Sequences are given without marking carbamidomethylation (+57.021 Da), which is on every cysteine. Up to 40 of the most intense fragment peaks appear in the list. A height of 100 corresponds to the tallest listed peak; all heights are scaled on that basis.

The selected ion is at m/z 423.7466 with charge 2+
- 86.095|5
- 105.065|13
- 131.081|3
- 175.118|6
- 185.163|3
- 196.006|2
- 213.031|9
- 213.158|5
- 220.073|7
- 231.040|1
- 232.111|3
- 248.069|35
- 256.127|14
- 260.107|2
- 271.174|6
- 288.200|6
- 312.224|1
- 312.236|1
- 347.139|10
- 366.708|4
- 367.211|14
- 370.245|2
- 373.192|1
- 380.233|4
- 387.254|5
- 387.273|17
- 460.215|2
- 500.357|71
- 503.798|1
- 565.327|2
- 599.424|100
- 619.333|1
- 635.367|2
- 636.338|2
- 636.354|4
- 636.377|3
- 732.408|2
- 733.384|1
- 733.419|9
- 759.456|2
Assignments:
  175.12 y1 +R
  288.20 y2 +I
  387.27 y3 +V
  500.36 y4 +I
  599.42 y5 +V
  759.46 y6 +C
  380.23 y6++
  248.07 b2 +SC
  347.14 b3 +V
  460.22 b4 +I
  271.17 y2-NH3
  370.25 y3-NH3
  220.07 a2
  185.16 int(VI-CO)
  213.16 int(VI)
  232.11 int(CV-CO)
  260.11 int(CV)
  373.19 int(CVI)
  86.10 immonium L/I
ID: SCVIVIR
Estimated probability: 75%
Runners-up: SCVIVLR, probability 20%
These differ only by I and L, which have the same mass.

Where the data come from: Organism of origin: Homo sapiens. Digestion: trypsin. Instrument | TripleTOF 5600.